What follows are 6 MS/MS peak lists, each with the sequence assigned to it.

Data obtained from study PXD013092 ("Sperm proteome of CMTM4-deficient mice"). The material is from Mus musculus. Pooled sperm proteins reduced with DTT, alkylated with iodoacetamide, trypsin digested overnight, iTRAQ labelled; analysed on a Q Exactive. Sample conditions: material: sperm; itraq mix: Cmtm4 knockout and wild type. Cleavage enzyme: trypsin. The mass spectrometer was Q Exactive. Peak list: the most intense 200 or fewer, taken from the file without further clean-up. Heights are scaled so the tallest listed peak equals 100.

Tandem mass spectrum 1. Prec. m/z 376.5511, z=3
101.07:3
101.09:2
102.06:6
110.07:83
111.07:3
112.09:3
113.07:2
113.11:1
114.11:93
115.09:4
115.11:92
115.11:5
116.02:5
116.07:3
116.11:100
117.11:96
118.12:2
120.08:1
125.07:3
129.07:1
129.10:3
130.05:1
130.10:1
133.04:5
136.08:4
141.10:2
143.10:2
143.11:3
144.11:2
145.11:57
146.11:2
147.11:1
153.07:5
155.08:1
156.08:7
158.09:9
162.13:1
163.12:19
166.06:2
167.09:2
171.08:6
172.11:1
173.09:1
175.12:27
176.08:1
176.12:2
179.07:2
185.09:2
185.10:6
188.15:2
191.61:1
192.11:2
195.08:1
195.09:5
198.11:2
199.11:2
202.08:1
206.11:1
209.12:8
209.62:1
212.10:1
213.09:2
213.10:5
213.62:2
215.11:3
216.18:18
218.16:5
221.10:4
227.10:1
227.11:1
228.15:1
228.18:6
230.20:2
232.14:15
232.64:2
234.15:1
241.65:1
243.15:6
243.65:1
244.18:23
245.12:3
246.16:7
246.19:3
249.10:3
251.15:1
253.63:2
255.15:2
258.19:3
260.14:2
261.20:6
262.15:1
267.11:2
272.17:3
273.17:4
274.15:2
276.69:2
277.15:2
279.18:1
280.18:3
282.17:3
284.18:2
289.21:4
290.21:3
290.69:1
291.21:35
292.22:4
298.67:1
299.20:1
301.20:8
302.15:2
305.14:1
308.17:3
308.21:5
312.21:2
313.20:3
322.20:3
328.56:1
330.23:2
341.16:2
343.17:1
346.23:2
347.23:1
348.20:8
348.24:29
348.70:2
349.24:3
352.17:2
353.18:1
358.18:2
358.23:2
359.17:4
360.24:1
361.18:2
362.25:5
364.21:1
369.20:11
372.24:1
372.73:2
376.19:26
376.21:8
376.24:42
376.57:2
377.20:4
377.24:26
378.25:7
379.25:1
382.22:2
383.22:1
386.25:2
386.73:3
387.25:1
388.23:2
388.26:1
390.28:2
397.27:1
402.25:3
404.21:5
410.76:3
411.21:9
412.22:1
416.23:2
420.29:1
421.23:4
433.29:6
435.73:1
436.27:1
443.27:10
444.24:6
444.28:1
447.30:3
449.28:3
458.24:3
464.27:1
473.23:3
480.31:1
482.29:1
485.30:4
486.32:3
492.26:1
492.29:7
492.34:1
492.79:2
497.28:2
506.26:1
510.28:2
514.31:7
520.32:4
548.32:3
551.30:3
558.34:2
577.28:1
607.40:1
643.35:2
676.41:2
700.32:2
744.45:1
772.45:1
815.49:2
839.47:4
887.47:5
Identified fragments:
ion	m/z
y1	291.21
y2	348.24
y3	485.30
y3++	243.15
b1	258.19
b2	386.25
b3	443.27
b4	514.31
b5	643.35
y2-H2O	330.23
y4-H2O++	298.67
b4-NH3	497.28
a1	230.20
a4	486.32
imm(Q)	101.07
imm(E)	102.06
imm(H)	110.07
intact tag	145.11
reporter ion	114.11
reporter ion	115.11
reporter ion	115.11
reporter ion	116.11
reporter ion	117.11
imm(H) isotope	111.07
reporter ion isotope	118.12
intact tag isotope	146.11
y3++ isotope	243.65
y1 isotope	292.22
y2 isotope	349.24
b3 isotope	444.28
Interpretation: [iTRAQ4plex]-LQGAEHGK[iTRAQ4plex]
Probability: 99%
Other possibilities: -

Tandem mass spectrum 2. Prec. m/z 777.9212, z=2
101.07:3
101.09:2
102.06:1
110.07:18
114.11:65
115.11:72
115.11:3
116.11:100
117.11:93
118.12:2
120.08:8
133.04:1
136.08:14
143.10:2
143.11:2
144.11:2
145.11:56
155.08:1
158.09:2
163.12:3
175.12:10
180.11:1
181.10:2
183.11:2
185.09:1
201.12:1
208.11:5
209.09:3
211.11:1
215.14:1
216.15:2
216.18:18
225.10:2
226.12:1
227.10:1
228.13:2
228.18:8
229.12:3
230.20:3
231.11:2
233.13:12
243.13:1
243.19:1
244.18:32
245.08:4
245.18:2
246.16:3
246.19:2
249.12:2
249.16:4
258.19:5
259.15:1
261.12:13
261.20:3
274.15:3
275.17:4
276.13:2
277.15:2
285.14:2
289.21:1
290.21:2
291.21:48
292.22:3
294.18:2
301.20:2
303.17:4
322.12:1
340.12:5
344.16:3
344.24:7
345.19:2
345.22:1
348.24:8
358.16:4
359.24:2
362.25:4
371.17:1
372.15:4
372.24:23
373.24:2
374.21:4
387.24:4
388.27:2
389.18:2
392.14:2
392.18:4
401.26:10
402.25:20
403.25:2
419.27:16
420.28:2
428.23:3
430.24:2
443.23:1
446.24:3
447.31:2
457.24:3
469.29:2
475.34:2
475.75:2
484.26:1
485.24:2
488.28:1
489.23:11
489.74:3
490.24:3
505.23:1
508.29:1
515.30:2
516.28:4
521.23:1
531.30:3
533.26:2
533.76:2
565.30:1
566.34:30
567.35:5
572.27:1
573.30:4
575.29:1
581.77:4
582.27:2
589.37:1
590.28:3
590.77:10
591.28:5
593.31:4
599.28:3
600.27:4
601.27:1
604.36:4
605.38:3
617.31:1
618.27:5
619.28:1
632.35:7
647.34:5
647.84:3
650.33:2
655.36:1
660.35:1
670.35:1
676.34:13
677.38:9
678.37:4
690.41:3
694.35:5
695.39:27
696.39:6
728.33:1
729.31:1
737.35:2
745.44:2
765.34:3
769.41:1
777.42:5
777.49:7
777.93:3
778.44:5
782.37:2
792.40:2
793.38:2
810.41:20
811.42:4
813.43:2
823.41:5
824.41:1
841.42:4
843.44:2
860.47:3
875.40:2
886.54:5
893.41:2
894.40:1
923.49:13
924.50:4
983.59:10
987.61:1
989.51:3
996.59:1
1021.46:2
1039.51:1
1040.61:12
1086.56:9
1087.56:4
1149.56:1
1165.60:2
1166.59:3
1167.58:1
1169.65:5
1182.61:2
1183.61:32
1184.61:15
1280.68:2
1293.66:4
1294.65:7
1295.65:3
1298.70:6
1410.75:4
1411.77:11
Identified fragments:
ion	m/z
y1	291.21
y2	419.27
y3	566.34
y4	695.39
y5	810.41
y6	923.49
y7	1086.56
y8	1183.61
b1	244.18
b2	372.24
b3	469.29
b4	632.35
b5	745.44
b6	860.47
b7	989.51
y2-H2O	401.26
y2-NH3	402.25
y4-H2O	677.38
y5-H2O	792.40
y5-NH3	793.38
y8-H2O	1165.60
y8-NH3	1166.59
y9-H2O	1293.66
y9-NH3	1294.65
y9-H2O++	647.34
b6-NH3	843.44
a1	216.18
a2	344.24
a4	604.36
precursor-NH3++	769.41
precursor++	777.93
int LD-CO	201.12
int QP	226.12
int LD	229.12
int PY-CO	233.13
int DE	245.08
int YL-CO	249.16
int PY	261.12
int FQ	276.13
int YL	277.15
int LDE	358.16
int PYL	374.21
int QPY	389.18
int DEF	392.14
int YLD	392.18
int PYLD	489.23
int LDEF	505.23
int YLDE	521.23
int PYLDE	618.27
int PYLDEF	765.34
imm(Q)	101.07
imm(E)	102.06
imm(F)	120.08
imm(Y)	136.08
intact tag	145.11
reporter ion	114.11
reporter ion	115.11
reporter ion	115.11
reporter ion	116.11
reporter ion	117.11
reporter ion isotope	118.12
b1 isotope	245.18
y1 isotope	292.22
b2 isotope	373.24
y2-NH3 isotope	403.25
y2 isotope	420.28
int PYLD isotope	490.24
y3 isotope	567.35
int PYLDE isotope	619.28
y9-H2O++ isotope	647.84
y4 isotope	696.39
y5 isotope	811.42
y6 isotope	924.50
y7 isotope	1087.56
y8 isotope	1184.61
y9-NH3 isotope	1295.65
Interpretation: [iTRAQ4plex]-VQPYLDEFQK[iTRAQ4plex]
Probability: 99%
Other possibilities: -

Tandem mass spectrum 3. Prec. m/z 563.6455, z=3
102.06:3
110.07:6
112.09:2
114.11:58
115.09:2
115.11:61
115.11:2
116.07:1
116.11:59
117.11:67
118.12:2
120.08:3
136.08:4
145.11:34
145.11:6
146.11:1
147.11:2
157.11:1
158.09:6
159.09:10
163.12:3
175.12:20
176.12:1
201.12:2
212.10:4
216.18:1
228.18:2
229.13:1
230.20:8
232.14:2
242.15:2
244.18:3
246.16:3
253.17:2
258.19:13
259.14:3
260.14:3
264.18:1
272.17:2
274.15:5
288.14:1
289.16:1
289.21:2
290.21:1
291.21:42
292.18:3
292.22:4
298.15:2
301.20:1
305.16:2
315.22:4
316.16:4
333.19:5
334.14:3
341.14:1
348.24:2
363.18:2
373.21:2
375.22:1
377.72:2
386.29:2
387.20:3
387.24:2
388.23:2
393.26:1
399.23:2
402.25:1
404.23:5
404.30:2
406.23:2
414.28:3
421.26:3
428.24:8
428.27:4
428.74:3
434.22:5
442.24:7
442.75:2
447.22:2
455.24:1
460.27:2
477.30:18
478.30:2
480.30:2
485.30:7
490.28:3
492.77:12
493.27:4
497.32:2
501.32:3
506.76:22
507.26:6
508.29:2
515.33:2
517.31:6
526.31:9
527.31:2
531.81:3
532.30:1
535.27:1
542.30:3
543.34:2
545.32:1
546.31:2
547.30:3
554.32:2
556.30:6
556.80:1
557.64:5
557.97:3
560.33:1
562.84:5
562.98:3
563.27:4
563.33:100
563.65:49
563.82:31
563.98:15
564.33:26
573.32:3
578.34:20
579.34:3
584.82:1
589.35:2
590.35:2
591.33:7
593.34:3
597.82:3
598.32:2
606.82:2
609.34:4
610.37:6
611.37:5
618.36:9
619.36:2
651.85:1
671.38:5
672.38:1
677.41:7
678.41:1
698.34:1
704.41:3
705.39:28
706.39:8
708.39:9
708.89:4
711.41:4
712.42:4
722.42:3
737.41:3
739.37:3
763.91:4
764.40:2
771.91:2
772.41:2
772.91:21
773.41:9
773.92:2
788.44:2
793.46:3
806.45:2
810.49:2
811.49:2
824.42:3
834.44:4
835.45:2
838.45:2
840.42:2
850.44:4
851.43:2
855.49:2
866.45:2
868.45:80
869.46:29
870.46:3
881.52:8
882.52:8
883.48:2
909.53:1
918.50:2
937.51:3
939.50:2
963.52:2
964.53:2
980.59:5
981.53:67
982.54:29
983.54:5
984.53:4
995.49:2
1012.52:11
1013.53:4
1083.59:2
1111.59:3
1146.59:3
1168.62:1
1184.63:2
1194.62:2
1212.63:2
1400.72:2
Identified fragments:
ion	m/z
y1	291.21
y2	477.30
y3	578.34
y4	677.41
y5	806.45
y8	1146.59
y9++	651.85
y10++	708.39
b1	274.15
b2	387.24
b3	543.34
b3++	272.17
b5++	377.72
b6	883.48
b6++	442.24
b7	1012.52
b7++	506.76
b8	1111.59
b8++	556.30
b9	1212.63
b9++	606.82
y2-NH3	460.27
y3-H2O	560.33
y5-H2O	788.44
b3-NH3	526.31
b5-NH3	737.41
b6-NH3	866.45
b7-NH3	995.49
b9-H2O	1194.62
b9-H2O++	597.82
a1	246.16
a6	855.49
a7	984.53
a8	1083.59
a9	1184.63
precursor-H2O+++	557.64
precursor+++	563.65
int PNE	341.14
imm(E)	102.06
imm(R-NH3)	112.09
imm(W)	159.09
intact tag	145.11
reporter ion	114.11
reporter ion	115.11
reporter ion	115.11
reporter ion	116.11
reporter ion	117.11
reporter ion isotope	118.12
intact tag isotope	146.11
y1 isotope	292.22
b6++ isotope	442.75
y2 isotope	478.30
b7++ isotope	507.26
b3-NH3 isotope	527.31
b8++ isotope	556.80
precursor-H2O+++ isotope	557.97
precursor+++ isotope	563.98
y3 isotope	579.34
b9-H2O++ isotope	598.32
y10++ isotope	708.89
b7 isotope	1013.53
Interpretation: [iTRAQ4plex]-ELRPNEEVTWK[iTRAQ4plex]
Probability: 99%
Other possibilities: -

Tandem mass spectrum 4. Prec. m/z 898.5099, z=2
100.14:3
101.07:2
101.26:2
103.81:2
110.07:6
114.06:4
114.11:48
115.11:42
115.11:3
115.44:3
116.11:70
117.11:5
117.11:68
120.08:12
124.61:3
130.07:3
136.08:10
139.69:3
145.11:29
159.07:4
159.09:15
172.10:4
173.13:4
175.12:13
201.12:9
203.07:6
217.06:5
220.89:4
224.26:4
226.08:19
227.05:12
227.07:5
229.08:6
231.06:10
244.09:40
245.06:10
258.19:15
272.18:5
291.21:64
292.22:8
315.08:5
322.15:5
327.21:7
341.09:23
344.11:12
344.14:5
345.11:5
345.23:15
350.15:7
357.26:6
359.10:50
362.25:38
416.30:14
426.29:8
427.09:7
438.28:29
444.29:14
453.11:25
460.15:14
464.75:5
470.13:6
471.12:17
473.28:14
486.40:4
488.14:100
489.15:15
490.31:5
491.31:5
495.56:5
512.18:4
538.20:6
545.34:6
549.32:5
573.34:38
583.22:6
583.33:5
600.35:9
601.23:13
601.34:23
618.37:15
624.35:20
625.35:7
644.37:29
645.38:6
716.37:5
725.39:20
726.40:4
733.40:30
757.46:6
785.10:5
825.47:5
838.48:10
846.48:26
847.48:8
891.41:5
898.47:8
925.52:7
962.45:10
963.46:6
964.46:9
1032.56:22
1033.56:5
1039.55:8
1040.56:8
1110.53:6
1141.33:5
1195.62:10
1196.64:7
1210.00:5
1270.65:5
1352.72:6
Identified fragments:
ion	m/z
y1	291.21
y2	438.28
y4	624.35
y5	725.39
y6	838.48
y7	925.52
y8	1039.55
y11	1352.72
b1	258.19
b2	345.23
b3	444.29
b4	573.34
b5	644.37
b6	757.46
y3-H2O	549.32
b2-H2O	327.21
b3-H2O	426.29
a3	416.30
a4	545.34
imm(F)	120.08
intact tag	145.11
reporter ion	114.11
reporter ion	115.11
reporter ion	115.11
reporter ion	116.11
reporter ion	117.11
reporter ion	117.11
y1 isotope	292.22
y4 isotope	625.35
b5 isotope	645.38
y5 isotope	726.40
y8 isotope	1040.56
Interpretation: [iTRAQ4plex]-LSVEALNSLTGEFK[iTRAQ4plex]
Probability: 99%
Other possibilities: -

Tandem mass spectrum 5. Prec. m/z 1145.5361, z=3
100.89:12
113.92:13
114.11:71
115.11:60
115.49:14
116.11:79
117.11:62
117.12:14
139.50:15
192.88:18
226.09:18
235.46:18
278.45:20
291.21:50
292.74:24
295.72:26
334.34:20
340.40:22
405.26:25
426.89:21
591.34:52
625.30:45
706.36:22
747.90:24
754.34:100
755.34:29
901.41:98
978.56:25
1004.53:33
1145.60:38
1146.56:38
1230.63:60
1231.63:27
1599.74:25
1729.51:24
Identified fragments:
ion	m/z
y1	291.21
y2	405.26
y3	591.34
y4	706.36
y7	1004.53
y9	1230.63
b4	625.30
b5	754.34
b6	901.41
reporter ion	114.11
reporter ion	115.11
reporter ion	116.11
reporter ion	117.11
reporter ion	117.12
b5 isotope	755.34
y9 isotope	1231.63
Interpretation: [iTRAQ4plex]-STYEEFVEGTGSLDEDTSLPEGLQDWNK[iTRAQ4plex]
Probability: 90%
Other possibilities: -

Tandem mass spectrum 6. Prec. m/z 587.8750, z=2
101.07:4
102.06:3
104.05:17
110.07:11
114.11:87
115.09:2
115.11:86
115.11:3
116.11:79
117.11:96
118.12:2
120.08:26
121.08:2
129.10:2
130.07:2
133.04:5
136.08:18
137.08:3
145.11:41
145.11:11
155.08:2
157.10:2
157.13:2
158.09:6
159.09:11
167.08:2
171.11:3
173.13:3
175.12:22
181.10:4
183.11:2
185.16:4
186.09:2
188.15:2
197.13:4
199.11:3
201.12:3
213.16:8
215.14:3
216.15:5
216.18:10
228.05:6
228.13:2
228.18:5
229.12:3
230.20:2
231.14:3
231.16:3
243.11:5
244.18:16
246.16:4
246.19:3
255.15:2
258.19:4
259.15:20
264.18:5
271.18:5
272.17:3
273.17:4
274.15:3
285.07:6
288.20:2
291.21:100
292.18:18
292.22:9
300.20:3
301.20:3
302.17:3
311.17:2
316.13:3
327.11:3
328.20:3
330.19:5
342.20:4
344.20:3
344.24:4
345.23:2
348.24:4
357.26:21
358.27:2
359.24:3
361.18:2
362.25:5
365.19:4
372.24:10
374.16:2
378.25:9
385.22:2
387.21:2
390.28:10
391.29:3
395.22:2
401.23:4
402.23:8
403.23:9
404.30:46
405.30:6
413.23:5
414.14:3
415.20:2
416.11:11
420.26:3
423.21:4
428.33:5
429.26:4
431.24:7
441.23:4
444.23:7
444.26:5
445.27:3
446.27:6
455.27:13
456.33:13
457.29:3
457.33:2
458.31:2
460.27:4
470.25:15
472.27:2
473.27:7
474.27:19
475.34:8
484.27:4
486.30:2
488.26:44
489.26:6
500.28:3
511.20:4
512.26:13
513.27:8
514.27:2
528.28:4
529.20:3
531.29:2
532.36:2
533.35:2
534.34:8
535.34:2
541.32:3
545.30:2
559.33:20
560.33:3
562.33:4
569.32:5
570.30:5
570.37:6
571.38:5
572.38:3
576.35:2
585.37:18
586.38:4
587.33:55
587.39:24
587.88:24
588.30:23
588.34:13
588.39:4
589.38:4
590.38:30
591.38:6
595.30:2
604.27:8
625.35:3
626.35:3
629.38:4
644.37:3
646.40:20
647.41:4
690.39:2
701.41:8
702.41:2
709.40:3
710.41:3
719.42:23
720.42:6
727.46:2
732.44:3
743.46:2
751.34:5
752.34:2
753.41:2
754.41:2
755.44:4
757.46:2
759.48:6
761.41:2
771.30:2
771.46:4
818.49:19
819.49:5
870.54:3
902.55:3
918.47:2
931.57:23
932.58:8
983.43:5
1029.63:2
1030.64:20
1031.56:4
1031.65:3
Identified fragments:
ion	m/z
y1	291.21
y2	404.30
y3	590.38
y4	719.42
y5	818.49
y6	931.57
b1	244.18
b2	357.26
b3	456.33
b4	585.37
b5	771.46
y4-H2O	701.41
a1	216.18
a3	428.33
a5	743.46
precursor++	587.88
int LVE	342.20
int VEW	415.20
int LVEW	528.28
imm(E)	102.06
imm(W)	159.09
intact tag	145.11
reporter ion	114.11
reporter ion	115.11
reporter ion	115.11
reporter ion	116.11
reporter ion	117.11
reporter ion isotope	118.12
y1 isotope	292.22
b2 isotope	358.27
y2 isotope	405.30
b3 isotope	457.33
b4 isotope	586.38
y3 isotope	591.38
y4-H2O isotope	702.41
y4 isotope	720.42
y5 isotope	819.49
y6 isotope	932.58
Interpretation: [iTRAQ4plex]-VLVEWLK[iTRAQ4plex]
Probability: 99%
Other possibilities: -